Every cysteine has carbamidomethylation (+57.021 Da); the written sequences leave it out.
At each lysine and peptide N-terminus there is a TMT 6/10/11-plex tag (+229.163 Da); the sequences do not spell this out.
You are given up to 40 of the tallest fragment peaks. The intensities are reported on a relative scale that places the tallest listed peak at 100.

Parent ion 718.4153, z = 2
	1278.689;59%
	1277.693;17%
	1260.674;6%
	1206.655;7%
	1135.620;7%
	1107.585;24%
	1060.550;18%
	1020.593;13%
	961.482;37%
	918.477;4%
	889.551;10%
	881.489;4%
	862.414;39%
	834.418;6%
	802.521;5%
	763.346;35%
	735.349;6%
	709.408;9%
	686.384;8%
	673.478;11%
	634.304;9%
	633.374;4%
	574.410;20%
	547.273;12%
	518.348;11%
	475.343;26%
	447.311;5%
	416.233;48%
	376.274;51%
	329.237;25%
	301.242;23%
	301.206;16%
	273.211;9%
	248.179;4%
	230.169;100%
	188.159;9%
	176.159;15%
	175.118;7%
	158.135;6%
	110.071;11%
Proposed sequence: ADMSEVVVK [confident, 99%]
Precursor mass error: +0.2 ppm
Share of listed intensity explained: 66%
Source protein: Protein kinase domain-containing protein (NEMVEDRAFT_v1g140376, A7T0G6)
Organism: Nematostella vectensis
Observed mass: 1434.816 Da
Order not fixed by the main ion series: none
Annotated peaks:
230.169  intact tag
273.211  a1
301.206  b1
376.274  y1
416.233  b2
475.343  y2
547.273  b3
574.410  y3
634.304  b4
673.478  y4
709.408  precursor-18(2+)
735.349  a5
763.346  b5
802.521  y5
834.418  a6
862.414  b6
889.551  y6
961.482  b7
1020.593  y7
1060.550  b8
1135.620  y8

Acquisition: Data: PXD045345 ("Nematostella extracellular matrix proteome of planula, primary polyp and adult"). Sample: Nematostella vectensis. Recorded for this sample: material: decellularized mesoglea (extracellular matrix). The proteins had been digested by trypsin. Analysis was carried out on Q Exactive.